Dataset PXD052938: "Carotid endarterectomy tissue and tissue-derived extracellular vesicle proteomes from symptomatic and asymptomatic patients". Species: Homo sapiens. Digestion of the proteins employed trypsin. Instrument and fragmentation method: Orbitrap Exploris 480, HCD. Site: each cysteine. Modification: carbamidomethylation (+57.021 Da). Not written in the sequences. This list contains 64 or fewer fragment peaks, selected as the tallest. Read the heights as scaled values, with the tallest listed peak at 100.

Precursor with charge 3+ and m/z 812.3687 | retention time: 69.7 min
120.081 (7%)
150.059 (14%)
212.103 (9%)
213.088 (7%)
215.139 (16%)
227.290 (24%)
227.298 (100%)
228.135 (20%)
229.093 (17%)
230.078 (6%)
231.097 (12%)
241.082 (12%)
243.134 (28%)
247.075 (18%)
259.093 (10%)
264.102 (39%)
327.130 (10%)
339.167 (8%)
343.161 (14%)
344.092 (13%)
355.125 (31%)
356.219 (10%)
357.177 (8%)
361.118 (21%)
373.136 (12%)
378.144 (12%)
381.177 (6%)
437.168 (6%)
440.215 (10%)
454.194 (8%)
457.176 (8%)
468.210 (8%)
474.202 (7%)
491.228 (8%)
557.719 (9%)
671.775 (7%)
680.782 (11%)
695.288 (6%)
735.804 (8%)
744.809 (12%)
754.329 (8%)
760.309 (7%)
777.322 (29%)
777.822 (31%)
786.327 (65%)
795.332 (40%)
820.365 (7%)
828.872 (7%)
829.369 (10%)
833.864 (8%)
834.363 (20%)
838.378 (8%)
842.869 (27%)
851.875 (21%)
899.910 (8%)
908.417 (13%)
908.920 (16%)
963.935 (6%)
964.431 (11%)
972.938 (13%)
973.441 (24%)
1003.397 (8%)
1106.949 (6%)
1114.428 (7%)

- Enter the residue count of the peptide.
  It contains 20 residues.

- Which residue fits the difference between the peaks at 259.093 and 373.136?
  The peaks are 114.043 apart, matching asparagine (N) with residue mass 114.043.

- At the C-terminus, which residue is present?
  M, that is, methionine.

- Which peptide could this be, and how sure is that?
  EENLSM(+15.99)HQM(+15.99)LDQTLLELNNM (confidence 0.99)

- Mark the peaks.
  150.059 is y1+ | 215.139 is internal TL | 228.135 is internal NL | 229.093 is internal NN | 231.097 is a2+ | 241.082 is b2-H2O+ | 243.134 is internal LE | 247.075 is y2-NH3+ | 259.093 is b2+ | 264.102 is y2+ | 339.167 is internal ENL-H2O | 355.125 is b3-H2O+ | 356.219 is internal LLE | 357.177 is internal ENL | 361.118 is y3-NH3+ | 373.136 is b3+ | 378.144 is y3+ | 468.210 is b4-H2O+ | 474.202 is y4-NH3+ | 491.228 is y4+ | 557.719 is b9-H2O++ | 671.775 is b11-H2O++ | 680.782 is b11++ | 735.804 is b12-H2O++ | 744.809 is b12++ | 786.327 is b13-H2O++ | 795.332 is b13++ | 842.869 is b14-H2O++ | 851.875 is b14++ | 899.910 is b15-NH3++ | 908.417 is b15++ | 908.920 is b15++ M+1 | 963.935 is b16-H2O++ | 964.431 is b16-NH3++ | 972.938 is b16++ | 973.441 is b16++ M+1 | 1114.428 is b9-H2O+

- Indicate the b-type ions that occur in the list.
  b2, b3, b11, b12, b13, b14, b15 and b16.

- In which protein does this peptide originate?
  Isoform 2 of Tropomyosin alpha-1 chain (TPM1, P09493-2), residues 209 to 228; the same sequence is also encoded elsewhere (other genes: 1).